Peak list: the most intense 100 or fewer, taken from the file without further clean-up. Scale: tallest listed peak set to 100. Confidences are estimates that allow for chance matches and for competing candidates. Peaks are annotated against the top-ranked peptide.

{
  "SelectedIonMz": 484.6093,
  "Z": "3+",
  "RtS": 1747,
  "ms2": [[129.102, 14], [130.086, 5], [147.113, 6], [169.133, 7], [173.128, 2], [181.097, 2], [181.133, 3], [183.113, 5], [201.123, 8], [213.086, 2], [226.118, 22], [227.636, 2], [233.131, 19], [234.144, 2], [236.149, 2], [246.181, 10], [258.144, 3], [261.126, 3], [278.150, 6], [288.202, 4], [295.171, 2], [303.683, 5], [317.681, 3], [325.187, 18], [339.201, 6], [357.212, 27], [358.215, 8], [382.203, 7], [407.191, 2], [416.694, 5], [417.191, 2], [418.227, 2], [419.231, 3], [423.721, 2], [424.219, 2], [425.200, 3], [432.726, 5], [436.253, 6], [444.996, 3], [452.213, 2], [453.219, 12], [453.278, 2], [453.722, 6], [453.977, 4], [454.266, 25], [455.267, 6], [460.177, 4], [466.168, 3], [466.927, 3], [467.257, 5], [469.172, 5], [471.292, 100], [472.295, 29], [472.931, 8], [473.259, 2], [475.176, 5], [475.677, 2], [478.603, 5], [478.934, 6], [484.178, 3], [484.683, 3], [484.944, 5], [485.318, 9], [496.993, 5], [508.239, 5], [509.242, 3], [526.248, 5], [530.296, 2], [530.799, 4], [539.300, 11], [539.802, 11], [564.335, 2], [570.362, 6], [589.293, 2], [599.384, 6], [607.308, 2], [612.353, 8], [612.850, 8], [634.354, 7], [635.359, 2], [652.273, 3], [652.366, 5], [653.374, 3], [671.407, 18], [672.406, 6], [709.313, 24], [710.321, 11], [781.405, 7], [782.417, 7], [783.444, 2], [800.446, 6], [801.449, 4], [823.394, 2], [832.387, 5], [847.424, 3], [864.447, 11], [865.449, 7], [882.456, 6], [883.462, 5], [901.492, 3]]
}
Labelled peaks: y1 +K 147.113, y2 +V 246.181, y4 +PQ 471.292, y4++ 236.149, y5 +V 570.362, y6 +T 671.407, y7 +E 800.446, y8 +T 901.492, b2 +KE 258.144, b3 +V 357.212, b4 +P 454.266, b4++ 227.636, b6 +PT 652.366, b7 +E 781.405, b8 +T 882.456, y1-H2O 129.102, y1-NH3 130.086, y4-H2O 453.278, y10-H2O++ 539.300, b3-H2O 339.201, b4-H2O 436.253, b6-H2O 634.354, b6-H2O++ 317.681, b7-H2O++ 382.203, b8-H2O 864.447, b8-H2O++ 432.726, p-H2O+++ 478.603, p-NH3+++ 478.934, TV-CO internal 173.128, TV-H2O internal 183.113, TV internal 201.123, PQ internal 226.118, VPQ internal 325.187, PPTE internal 425.200, PPTET internal 526.248, b3 M+1 358.215, b4 M+1 455.267, y4 M+1 472.295, y10-H2O++ M+1 539.802, b6-H2O M+1 635.359, b6 M+1 653.374, y6 M+1 672.406, y7 M+1 801.449, b8-H2O M+1 865.449, b8 M+1 883.462
Matches:
1. KEVPPTETVPQVK (0.99)
Molecular formula: C65H110N16O21
Precursor error: +2.0 ppm
Explained intensity: 64%
Cleavages seen: 10 of 12
Neutral mass: 1450.806 Da
Stretches of unproven order: K1-E2, P10-Q11

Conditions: The specimen is from Homo sapiens. The proteins were cleaved with trypsin. Fragmentation was done with HCD.